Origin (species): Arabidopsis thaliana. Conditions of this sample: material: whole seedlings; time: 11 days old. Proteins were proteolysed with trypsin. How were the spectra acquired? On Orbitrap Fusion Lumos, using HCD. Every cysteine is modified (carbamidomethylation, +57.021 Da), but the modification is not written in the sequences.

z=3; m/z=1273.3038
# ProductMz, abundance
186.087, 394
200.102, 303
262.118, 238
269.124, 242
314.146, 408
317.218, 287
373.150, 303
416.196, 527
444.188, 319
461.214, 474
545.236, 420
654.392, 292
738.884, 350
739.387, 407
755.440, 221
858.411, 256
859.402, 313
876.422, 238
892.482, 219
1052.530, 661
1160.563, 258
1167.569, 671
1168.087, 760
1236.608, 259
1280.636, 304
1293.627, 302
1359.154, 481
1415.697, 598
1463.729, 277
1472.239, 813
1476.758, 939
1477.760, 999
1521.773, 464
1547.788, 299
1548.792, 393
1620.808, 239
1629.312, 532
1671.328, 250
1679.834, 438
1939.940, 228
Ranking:
1. GAANFTSQVIIMNHPGQIGNGYAPVLDCHTSHIAVK: 90%
Modifications: only the fixed ones
Precursor mass error: +1.8 ppm
Intensity explained: 58%
Cleavages seen: 12 of 35
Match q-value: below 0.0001
Observed mass: 3816.890 Da
Stretches of unproven order: G1-A3, T6-V9, I10-Y22, P24-V25, C28-H29, S31-I33, A34-K36
Ion assignments: int(AN) (186.087) | b3+ (200.102) | int(NF) (262.118) | b4+ (314.146) | y3+ (317.218) | b5-NH3+ (444.188) | b5+ (461.214) | b6-NH3+ (545.236) | y6+ (654.392) | y13++ (738.884) | y13++ isotope (739.387) | y7+ (755.440) | b9-H2O+ (858.411) | b9-NH3+ (859.402) | b9+ (876.422) | y9+ (1052.530) | y10+ (1167.569) | y11+ (1280.636) | y13+ (1476.758) | y13+ isotope (1477.760) | y14+ (1547.788) | y14+ isotope (1548.792) | b16-H2O+ (1620.808)